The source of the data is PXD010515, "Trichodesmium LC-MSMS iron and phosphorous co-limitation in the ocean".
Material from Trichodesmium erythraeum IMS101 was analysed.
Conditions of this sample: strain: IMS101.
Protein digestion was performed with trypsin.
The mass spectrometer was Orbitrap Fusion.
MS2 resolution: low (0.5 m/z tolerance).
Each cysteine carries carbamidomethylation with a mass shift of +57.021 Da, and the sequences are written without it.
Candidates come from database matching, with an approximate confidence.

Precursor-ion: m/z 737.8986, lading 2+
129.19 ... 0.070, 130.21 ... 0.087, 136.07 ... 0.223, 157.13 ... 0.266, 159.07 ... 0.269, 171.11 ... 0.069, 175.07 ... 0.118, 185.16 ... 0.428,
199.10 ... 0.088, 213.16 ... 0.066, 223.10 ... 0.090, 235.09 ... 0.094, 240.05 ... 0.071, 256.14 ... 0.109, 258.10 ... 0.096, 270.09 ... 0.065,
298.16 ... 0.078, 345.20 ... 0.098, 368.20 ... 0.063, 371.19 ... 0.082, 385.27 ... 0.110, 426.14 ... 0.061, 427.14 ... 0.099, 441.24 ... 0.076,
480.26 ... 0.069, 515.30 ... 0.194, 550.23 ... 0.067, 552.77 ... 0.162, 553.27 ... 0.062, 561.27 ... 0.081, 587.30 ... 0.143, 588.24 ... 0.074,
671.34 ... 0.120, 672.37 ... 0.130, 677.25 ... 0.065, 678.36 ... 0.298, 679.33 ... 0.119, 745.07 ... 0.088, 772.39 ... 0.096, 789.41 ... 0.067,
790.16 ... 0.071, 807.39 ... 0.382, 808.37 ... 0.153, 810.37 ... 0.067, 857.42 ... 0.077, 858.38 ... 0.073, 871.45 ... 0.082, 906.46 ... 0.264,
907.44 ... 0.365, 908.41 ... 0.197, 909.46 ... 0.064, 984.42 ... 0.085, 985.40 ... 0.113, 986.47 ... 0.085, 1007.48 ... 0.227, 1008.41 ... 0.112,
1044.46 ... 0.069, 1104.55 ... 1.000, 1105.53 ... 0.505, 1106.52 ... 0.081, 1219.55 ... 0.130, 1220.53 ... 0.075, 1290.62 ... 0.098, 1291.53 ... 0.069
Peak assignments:
136.07 immonium Y
157.13 a2
175.07 y1
185.16 b2
256.14 b3
270.09 y2-H2O
345.20 y3
371.19 b4
441.24 y4-NH3
515.30 y5
552.77 y10 2+
672.37 y13-H2O 2+
678.36 y6
679.33 y6 iso1
789.41 y7-H2O
807.39 y7
808.37 y7 iso1
906.46 y8
1007.48 y9
1008.41 y9 iso1
1104.55 y10
1105.53 y10 iso1
1219.55 y11
1220.53 y11 iso1
1290.62 y12
1291.53 y12 iso1
Top candidate: LAADPTVEYGLGIR, almost certain
Modified residues: none
Chemical formula: C66H107N17O21
Monoisotopic mass: 1473.7827 Da
Precursor error: -0.1 ppm
Matched intensity: 60%
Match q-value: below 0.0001
Protein: Endolytic murein transglycosylase (mltG, Q10WK7)
Stretches of unproven order: L1-A2, G10-L11, G12-I13